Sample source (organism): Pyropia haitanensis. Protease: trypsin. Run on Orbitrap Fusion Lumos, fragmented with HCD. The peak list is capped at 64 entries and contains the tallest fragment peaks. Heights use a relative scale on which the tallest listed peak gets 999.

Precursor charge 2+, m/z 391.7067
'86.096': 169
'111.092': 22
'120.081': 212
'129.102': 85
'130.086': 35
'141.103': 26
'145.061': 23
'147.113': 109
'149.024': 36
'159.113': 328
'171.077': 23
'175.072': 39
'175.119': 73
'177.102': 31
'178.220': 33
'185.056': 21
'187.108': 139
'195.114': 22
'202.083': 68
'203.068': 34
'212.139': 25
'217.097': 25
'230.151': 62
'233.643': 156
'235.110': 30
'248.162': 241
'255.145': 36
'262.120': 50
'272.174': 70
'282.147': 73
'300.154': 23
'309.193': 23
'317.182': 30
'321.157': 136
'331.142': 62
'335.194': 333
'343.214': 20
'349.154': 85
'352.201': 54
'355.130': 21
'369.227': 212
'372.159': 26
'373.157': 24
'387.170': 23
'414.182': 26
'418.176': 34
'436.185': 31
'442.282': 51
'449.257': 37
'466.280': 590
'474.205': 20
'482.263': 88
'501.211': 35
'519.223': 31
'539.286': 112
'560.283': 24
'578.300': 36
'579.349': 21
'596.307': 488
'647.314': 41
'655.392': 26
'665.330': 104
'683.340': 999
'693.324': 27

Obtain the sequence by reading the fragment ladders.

Precursor (2+) at m/z 391.7067: neutral mass 781.399 Da.

y ladder from the C-terminus, baseline water + proton = 19.018:
y1 147.113: +128.095 = K
y2 248.162: +101.049 = T
y3 335.194: +87.032 = S
y4 482.263: +147.069 = F
y5 539.286: +57.023 = G
y6 596.307: +57.021 = G
y7 683.340: +87.033 = S
Step from the last y ion to MH+: 99.07 = V

We match the spectrum to VSGGFSTK, calculated mass 781.397 Da.

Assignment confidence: 99%
What each peak is: y(7) (683.340) | y(6) (596.307) | y(3) (335.194) | a(2) (159.113) | y(2) (248.162) | imm F (120.081) | b(2) (187.108) | y(5) (539.286) | y(1) (147.113) | y(7)-H2O (665.330) | y(4) (482.263) | internal SGGF (349.154) | y(1)-H2O (129.102) | internal SGG (202.083) | y(2)-H2O (230.151) | internal GGF (262.120) | y(6)-H2O (578.300) | y(1)-NH3 (130.086) | y(3)-H2O (317.182) | internal FS (235.110) | internal FS-H2O (217.097) | internal SG (145.061)